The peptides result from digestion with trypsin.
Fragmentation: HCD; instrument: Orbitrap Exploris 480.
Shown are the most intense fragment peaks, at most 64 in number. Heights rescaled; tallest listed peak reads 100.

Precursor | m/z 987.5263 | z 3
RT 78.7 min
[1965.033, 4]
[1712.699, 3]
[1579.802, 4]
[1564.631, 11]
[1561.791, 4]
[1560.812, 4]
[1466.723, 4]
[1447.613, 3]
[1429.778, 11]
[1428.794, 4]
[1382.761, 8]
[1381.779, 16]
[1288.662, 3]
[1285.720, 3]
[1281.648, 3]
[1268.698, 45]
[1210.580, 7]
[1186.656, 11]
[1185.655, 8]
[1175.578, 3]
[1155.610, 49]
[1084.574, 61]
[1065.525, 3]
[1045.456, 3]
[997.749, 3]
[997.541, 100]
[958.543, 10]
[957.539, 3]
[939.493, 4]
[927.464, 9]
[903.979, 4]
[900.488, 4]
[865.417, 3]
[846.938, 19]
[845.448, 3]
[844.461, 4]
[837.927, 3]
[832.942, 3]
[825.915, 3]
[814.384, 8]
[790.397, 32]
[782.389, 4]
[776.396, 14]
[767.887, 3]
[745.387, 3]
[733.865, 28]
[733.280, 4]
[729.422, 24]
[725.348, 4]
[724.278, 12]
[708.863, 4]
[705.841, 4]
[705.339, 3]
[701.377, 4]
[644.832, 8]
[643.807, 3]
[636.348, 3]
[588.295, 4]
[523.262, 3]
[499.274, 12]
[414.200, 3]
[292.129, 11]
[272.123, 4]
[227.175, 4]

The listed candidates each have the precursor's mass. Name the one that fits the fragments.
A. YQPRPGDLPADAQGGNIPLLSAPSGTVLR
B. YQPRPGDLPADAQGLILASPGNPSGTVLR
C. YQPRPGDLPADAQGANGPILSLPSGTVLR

B, YQPRPGDLPADAQGLILASPGNPSGTVLR. The b and y ions that match come to 9 for A, 15 for B and 9 for C.

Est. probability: 99%
Explained peaks: 729.422: y7, 900.488: y9, 997.541: y10, 499.274: y10^2+, 1084.574: y11, 1155.610: y12, 1268.698: y13, 1381.779: y14, 292.129: b2, 814.384: b7, 927.464: b8, 1210.580: b11, 705.339: b13^2+, 790.397: b15^2+, 846.938: b16^2+, 725.348: b14-17^2+, 837.927: b16-18^2+, 227.175: int(LI), 523.262: int(PRPGD), 636.348: int(PRPGDL), 705.841: b13^2+ M+1